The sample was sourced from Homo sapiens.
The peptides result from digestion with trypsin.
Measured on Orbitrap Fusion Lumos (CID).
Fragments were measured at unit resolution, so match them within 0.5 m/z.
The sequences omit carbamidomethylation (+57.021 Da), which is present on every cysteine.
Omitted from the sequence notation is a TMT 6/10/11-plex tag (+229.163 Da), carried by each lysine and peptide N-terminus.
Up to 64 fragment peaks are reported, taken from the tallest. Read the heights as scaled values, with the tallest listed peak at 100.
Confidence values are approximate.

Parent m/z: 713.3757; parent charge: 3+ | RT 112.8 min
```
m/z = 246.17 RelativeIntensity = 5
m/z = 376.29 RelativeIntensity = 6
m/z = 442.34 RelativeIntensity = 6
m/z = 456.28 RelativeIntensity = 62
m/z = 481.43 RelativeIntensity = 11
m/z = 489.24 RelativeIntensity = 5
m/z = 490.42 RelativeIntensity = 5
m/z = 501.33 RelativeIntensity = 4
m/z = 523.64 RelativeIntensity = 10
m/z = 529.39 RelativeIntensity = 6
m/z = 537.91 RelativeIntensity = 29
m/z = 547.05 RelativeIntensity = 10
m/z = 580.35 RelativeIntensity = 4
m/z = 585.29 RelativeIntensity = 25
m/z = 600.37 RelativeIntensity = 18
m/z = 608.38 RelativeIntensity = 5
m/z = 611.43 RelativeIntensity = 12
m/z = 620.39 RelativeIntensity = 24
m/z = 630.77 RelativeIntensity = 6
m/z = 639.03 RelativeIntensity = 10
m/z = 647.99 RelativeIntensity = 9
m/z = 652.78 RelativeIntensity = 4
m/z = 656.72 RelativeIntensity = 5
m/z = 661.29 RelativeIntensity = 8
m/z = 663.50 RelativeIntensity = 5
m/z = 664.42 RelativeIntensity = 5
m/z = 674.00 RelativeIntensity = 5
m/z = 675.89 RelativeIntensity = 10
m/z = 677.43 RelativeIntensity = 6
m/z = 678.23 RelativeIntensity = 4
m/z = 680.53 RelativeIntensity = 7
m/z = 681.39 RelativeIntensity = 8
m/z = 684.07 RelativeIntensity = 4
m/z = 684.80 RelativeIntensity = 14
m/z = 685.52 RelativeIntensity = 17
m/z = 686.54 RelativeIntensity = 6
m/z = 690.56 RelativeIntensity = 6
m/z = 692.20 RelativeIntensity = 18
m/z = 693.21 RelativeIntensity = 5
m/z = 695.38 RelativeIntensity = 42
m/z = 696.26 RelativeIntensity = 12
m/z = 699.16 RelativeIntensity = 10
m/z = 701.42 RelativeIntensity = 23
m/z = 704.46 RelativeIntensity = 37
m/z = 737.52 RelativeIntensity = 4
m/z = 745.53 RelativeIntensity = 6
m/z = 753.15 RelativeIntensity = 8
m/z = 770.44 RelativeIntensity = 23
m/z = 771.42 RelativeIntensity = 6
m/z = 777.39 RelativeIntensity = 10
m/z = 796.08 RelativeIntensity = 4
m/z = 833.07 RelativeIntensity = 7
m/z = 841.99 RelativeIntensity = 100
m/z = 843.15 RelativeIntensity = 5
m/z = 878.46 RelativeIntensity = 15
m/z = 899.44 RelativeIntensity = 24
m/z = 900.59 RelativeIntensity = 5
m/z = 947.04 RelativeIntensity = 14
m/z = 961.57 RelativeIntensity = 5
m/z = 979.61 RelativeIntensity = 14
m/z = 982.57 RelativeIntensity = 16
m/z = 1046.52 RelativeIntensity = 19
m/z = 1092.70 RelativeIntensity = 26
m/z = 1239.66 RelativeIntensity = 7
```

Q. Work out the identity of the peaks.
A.
246.17: y2
442.34: b2
456.28: y4
501.33: a3
523.64: y9 2+
529.39: b3
547.05: b7 2+
580.35: y10 2+
585.29: y5
611.43: b8-H2O 2+
620.39: b8 2+
630.77: y11 2+
675.89: b9-H2O 2+
684.80: b9 2+
695.38: y6-H2O
696.26: y6-H2O isotope
704.46: b10-H2O 2+
770.44: y7
771.42: y7 isotope
777.39: b11 2+
833.07: b12-H2O 2+
841.99: b12 2+
878.46: b5
899.44: y8
900.59: y8 isotope
947.04: b14 2+
961.57: b6-H2O
979.61: b6
982.57: b15 2+
1046.52: y9
1092.70: b7
1239.66: b8

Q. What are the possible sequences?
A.
1) LVSWYTLM(ox)EGQEPIAR - firm

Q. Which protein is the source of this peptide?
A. Ubiquitin carboxyl-terminal hydrolase 15 (USP15, Q9Y4E8), residues 100 to 115.